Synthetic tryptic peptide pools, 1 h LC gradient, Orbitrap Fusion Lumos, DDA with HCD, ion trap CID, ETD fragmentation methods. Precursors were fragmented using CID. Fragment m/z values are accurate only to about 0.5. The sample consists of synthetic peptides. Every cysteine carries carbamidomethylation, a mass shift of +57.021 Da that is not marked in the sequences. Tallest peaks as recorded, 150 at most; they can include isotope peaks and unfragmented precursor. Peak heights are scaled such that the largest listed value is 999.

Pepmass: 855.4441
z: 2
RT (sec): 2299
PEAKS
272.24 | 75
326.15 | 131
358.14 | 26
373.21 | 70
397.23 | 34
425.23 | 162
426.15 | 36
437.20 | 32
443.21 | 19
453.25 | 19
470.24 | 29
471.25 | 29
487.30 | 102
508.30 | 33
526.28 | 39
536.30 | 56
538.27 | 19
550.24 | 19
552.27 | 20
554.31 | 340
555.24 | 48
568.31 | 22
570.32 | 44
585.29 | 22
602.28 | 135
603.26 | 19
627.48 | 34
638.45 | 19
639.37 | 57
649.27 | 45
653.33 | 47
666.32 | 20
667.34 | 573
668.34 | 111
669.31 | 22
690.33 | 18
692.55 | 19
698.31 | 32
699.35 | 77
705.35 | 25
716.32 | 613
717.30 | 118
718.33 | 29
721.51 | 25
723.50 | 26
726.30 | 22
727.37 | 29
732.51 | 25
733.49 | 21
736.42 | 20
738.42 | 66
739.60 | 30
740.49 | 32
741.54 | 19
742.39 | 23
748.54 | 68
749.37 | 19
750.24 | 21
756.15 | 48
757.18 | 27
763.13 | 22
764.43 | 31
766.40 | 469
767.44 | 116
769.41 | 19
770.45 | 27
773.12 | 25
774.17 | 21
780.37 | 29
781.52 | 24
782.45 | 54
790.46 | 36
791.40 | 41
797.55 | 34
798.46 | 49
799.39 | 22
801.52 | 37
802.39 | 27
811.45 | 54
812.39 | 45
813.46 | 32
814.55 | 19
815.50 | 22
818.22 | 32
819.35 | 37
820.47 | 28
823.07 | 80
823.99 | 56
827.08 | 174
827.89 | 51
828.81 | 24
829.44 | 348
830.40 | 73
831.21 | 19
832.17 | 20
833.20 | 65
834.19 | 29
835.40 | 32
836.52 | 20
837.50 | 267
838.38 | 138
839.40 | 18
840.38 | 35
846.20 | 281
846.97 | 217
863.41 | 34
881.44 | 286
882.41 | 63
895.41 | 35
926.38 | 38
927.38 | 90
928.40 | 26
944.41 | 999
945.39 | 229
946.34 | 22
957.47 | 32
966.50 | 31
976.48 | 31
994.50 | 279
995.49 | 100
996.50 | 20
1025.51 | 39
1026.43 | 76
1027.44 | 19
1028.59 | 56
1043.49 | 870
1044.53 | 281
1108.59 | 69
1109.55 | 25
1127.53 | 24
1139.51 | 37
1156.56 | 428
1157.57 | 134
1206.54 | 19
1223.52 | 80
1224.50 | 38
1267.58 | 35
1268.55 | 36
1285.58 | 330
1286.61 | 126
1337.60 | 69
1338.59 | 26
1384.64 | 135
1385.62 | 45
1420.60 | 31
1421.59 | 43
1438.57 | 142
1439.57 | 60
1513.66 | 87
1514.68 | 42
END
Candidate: PVEVEIVDINDNTPR
Conf.: fairly confident, 90%
Mods: none; Calculated monoisotopic mass: 1708.8632 Da; Matched intensity: 75%; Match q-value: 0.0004; Termini: one end was not made by the enzyme; Order taken from the database: P1-V2, P14-R15
Peaks accounted for: y2 = 272.24 | b3 = 326.15 | y3 = 373.21 | a4 = 397.23 | b4 = 425.23 | b4 isotope = 426.15 | y4-NH3 = 470.24 | y4 = 487.30 | a5 = 526.28 | b5-H2O = 536.30 | b5 = 554.31 | b5 isotope = 555.24 | y5 = 602.28 | y5 isotope = 603.26 | a6 = 639.37 | b6-H2O = 649.27 | b6 = 667.34 | b6 isotope = 668.34 | y6-H2O = 698.31 | y6 = 716.32 | y6 isotope = 717.30 | a7 = 738.42 | b7 = 766.40 | b7 isotope = 767.44 | y7-H2O = 811.45 | y7 = 829.44 | y7 isotope = 830.40 | prec-H2O++ = 846.20 | b8-H2O = 863.41 | b8 = 881.44 | b8 isotope = 882.41 | y8-H2O = 926.38 | y8-NH3 = 927.38 | y8-NH3 isotope = 928.40 | y8 = 944.41 | y8 isotope = 945.39 | b9-H2O = 976.48 | b9 = 994.50 | b9 isotope = 995.49 | y9-H2O = 1025.51 | y9-NH3 = 1026.43 | y9-NH3 isotope = 1027.44 | y9 = 1043.49 | y9 isotope = 1044.53 | b10 = 1108.59 | b10 isotope = 1109.55 | y10-NH3 = 1139.51 | y10 = 1156.56 | y10 isotope = 1157.57 | b11-NH3 = 1206.54 | b11 = 1223.52 | b11 isotope = 1224.50 | y11-H2O = 1267.58 | y11-NH3 = 1268.55 | y11 = 1285.58 | y11 isotope = 1286.61 | b12 = 1337.60 | b12 isotope = 1338.59 | y12 = 1384.64 | y12 isotope = 1385.62 | b13-H2O = 1420.60 | b13 = 1438.57 | b13 isotope = 1439.57 | y13 = 1513.66 | y13 isotope = 1514.68